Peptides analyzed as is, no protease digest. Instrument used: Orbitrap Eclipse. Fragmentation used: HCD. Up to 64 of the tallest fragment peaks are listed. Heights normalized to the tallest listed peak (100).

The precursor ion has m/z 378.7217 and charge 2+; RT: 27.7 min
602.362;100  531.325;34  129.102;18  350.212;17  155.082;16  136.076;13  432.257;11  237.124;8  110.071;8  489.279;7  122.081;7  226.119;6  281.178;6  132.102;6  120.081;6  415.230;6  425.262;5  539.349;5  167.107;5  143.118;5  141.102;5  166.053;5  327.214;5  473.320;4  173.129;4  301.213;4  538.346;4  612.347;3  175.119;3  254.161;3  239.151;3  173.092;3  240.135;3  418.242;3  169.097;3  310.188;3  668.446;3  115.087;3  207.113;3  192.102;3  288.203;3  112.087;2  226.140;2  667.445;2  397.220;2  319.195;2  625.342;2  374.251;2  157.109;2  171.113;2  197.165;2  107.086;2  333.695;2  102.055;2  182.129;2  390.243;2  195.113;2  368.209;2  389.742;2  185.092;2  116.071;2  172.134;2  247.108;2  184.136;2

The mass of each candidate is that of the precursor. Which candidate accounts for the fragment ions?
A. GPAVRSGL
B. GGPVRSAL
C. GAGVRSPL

Pick A, GPAVRSGL.

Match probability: 98%
Peak labels: 602.362 (y6) | 531.325 (y5) | 350.212 (y7++) | 155.082 (b2) | 432.257 (y4) | 226.119 (b3) | 132.102 (y1) | 415.230 (y4-NH3) | 141.102 (int. PA-CO) | 327.214 (int. AVR) | 169.097 (int. PA) | 112.087 (Imm-R-NH3) | 625.342 (b7) | 171.113 (y2-H2O)